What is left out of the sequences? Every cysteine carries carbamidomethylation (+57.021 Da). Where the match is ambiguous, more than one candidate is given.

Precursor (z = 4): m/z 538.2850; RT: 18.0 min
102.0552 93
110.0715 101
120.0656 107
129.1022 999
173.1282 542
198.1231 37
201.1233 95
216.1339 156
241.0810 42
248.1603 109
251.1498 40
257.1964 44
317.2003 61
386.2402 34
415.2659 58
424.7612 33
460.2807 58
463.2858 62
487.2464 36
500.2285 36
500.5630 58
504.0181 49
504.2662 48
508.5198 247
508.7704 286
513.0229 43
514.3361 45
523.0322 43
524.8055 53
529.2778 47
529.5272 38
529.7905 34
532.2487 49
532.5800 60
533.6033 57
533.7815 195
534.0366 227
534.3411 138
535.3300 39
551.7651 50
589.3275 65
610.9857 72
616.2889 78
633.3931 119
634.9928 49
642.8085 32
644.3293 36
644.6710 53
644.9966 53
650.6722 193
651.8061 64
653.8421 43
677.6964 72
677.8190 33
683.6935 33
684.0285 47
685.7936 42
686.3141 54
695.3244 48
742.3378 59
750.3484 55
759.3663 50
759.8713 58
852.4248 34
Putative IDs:
  SLKKEEEEEEASKVASKKT, very strong
Mods: none
Formula: C90H156N24O36
Monoisotopic mass: 2149.1114 Da
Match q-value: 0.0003
Species: Homo sapiens
Residues whose order the peaks leave open: S1-L2, K3-E7, V14-A15, S16-K17
Fragment annotation:
m/z 102.0552: y1-H2O
m/z 120.0656: y1
m/z 173.1282: a2
m/z 198.1231: internal-SK-H2O
m/z 201.1233: b2
m/z 216.1339: internal-SK
m/z 248.1603: y2
m/z 257.1964: internal-KK
m/z 317.2003: y6++
m/z 386.2402: internal-KKE
m/z 415.2659: internal-ASKK
m/z 424.7612: y8++
m/z 460.2807: y9++
m/z 463.2858: y4
m/z 487.2464: b8++
m/z 524.8055: y10++
m/z 533.7815: precursor-H2O++++
m/z 534.0366: precursor-NH3++++
m/z 551.7651: b9++
m/z 589.3275: y11++
m/z 616.2889: b10++
m/z 633.3931: y6
m/z 634.9928: b17+++
m/z 642.8085: b11-H2O++
m/z 650.6722: y17+++
m/z 651.8061: b11++
m/z 653.8421: y12++
m/z 677.6964: b18+++
m/z 686.3141: b12-H2O++
m/z 695.3244: b12++
m/z 759.3663: b13++
m/z 759.8713: b13++ M+1

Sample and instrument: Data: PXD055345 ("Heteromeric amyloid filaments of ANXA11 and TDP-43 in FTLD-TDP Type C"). The sample was obtained from Homo sapiens. Conditions of this sample: material: prefrontal cortex, sarkosyl-insoluble filament extract; clinical group: FTLD-TDP type C; extract: sarkosyl-insoluble, chymotrypsin digest; fraction: 1. The enzyme used for digestion was chymotrypsin. MS2 spectra: HCD, acquired on Q Exactive Plus.